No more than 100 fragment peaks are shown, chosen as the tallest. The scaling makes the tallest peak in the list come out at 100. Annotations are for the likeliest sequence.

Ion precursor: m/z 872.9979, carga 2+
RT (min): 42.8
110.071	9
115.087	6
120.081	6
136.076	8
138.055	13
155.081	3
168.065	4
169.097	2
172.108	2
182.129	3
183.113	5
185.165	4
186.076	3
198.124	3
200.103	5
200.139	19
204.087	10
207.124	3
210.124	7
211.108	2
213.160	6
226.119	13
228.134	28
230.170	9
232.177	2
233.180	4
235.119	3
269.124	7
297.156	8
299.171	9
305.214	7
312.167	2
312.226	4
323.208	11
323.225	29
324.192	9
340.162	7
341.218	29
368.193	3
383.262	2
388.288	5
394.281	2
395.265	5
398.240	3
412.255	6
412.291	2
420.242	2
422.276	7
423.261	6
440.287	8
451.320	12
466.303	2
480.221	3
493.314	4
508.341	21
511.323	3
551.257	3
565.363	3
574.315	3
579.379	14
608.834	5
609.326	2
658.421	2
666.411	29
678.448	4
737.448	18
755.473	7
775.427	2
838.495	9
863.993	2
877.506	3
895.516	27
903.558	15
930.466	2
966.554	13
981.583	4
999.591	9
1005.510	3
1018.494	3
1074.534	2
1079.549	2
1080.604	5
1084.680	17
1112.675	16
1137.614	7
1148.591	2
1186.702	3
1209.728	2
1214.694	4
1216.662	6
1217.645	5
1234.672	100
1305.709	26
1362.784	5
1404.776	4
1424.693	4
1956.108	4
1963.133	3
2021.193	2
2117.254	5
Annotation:
m/z 451.320: y1
m/z 508.341: y2
m/z 579.379: y3
m/z 666.411: y4
m/z 737.448: y5
m/z 838.495: y6
m/z 895.516: y7
m/z 966.554: y8
m/z 1080.604: y9
m/z 1137.614: y10
m/z 1234.672: y11
m/z 1305.709: y12
m/z 1404.776: y13
m/z 228.134: b2
m/z 341.218: b3
m/z 440.287: b4
m/z 511.323: b5
m/z 877.506: y7-H2O
m/z 1216.662: y11-H2O
m/z 1217.645: y11-NH3
m/z 608.834: y11-H2O^2+
m/z 609.326: y11-NH3^2+
m/z 210.124: b2-H2O
m/z 211.108: b2-NH3
m/z 323.208: b3-H2O
m/z 324.192: b3-NH3
m/z 422.276: b4-H2O
m/z 423.261: b4-NH3
m/z 493.314: b5-H2O
m/z 200.139: a2
m/z 412.291: a4
m/z 863.993: p-H2O^2+
m/z 155.081: internal-PG
m/z 169.097: internal-AP
m/z 185.165: internal-VL-CO
m/z 213.160: internal-VL
m/z 226.119: internal-APG
m/z 269.124: internal-PGN
m/z 312.226: internal-VLV
m/z 340.162: internal-APGN
m/z 305.214: whole tag
Peptide candidates: {"QVLVAPGNAGTASAGK[+304.2071]": "99%"}
Modified residues: a TMTpro tag on K16
Theoretical neutral mass: 1743.9804 Da
Error: +0.5 ppm
Matched intensity: 61%
Backbone bonds with an ion: 14 of 15
From protein: Trifunctional purine biosynthetic protein adenosine-3 (Gart, A6JLG8)
Position in protein: 29-44
Taxon: Rattus norvegicus
Order not shown by the fragments: Q1-V2

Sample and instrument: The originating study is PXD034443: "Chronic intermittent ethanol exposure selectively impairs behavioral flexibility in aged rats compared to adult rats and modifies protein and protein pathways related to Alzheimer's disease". Source organism: Rattus norvegicus. Sample conditions: material: hippocampus; time: young adult (8 weeks old at start); tmt mix: ethanol gavage and water gavage rats; fraction: 21. Enzyme used for proteolysis: trypsin. The data come from Q Exactive HF.